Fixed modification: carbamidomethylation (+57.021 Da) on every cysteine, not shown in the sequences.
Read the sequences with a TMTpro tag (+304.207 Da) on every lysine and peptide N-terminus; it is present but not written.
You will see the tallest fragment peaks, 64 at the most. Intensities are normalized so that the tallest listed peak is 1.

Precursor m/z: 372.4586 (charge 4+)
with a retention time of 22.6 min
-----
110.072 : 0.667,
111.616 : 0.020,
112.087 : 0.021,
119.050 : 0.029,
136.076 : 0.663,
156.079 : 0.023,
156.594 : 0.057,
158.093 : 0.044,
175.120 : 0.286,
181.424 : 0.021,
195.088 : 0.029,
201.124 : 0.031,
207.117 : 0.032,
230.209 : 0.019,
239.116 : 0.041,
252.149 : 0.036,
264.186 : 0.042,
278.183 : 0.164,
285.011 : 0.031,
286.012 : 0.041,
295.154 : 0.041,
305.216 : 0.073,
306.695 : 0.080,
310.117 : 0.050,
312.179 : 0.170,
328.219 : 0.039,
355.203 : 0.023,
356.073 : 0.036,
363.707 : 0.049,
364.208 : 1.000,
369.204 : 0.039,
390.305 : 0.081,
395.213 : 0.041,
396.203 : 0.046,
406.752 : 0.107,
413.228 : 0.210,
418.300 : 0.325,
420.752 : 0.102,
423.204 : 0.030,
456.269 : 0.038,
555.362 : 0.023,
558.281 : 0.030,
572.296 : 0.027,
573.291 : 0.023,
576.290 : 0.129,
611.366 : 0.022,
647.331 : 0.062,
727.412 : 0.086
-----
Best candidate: LHGDLAYTHR
ID confidence: 99%
Molecular formula: C60[13C]7H104N18[15N]2O18
Monoisotopic mass: 1485.8013 Da
Precursor error: +2.7 ppm
Bonds covered: 9 of 9
Source protein: Sorting nexin-15 (Snx15, Q91WE1)
Protein positions: 58-67
Taxon: Mus musculus
Residues whose order the peaks leave open: none
Peak annotations:
mz,ion
110.072,H immonium
112.087,R-NH3 immonium
136.076,Y immonium
156.594,y(2)(2+)
158.093,y(1)-NH3
175.120,y(1)
195.088,internal-HG
207.117,y(3)(2+)
239.116,internal-TH
278.183,b(2)(2+)
295.154,y(2)-NH3
305.216,tag ion
306.695,b(3)(2+)
310.117,internal-HGD
312.179,y(2)
355.203,b(4)-H2O(2+)
364.208,b(4)(2+)
390.305,a(1)
395.213,y(3)-H2O
396.203,y(3)-NH3
413.228,y(3)
418.300,b(1)
420.752,b(5)(2+)
423.204,internal-HGDL
456.269,b(6)(2+)
555.362,b(2)
558.281,y(4)-H2O
576.290,y(4)
647.331,y(5)
727.412,b(4)

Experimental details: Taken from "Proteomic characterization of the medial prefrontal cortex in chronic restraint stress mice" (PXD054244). This sample is of Mus musculus origin. Experimental condition: material: medial prefrontal cortex. Digestion was done with trypsin. The experiment used Orbitrap Fusion Lumos as its mass spectrometer.